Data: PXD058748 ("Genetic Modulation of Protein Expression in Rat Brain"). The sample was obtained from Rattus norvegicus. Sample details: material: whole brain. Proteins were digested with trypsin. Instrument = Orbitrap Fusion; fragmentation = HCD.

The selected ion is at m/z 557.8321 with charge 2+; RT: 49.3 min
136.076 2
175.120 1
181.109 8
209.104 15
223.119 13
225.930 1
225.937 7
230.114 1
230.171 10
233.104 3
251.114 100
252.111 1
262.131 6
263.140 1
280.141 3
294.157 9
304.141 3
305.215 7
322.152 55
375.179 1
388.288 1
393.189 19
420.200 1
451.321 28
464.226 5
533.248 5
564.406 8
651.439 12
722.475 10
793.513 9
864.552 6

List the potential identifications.
* (ac)-AHAAASIK(tmtpro)	secure, 99%

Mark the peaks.
internal HA-CO 181.109, internal HA 209.104, a2+ 223.119, internal AAS 230.114, b2-H2O+ 233.104, b2+ 251.114, internal HAA 280.141, a3+ 294.157, b3-H2O+ 304.141, tag ion 305.215, b3+ 322.152, b4-H2O+ 375.179, b4+ 393.189, y1+ 451.321, b5+ 464.226, b6-H2O+ 533.248, y2+ 564.406, y3+ 651.439, y4+ 722.475, y5+ 793.513, y6+ 864.552

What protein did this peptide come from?
Ankyrin 2 (Ank2, A0A0G2KAS9), residues 2 to 9.

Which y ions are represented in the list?
y1, y2, y3, y4, y5 and y6.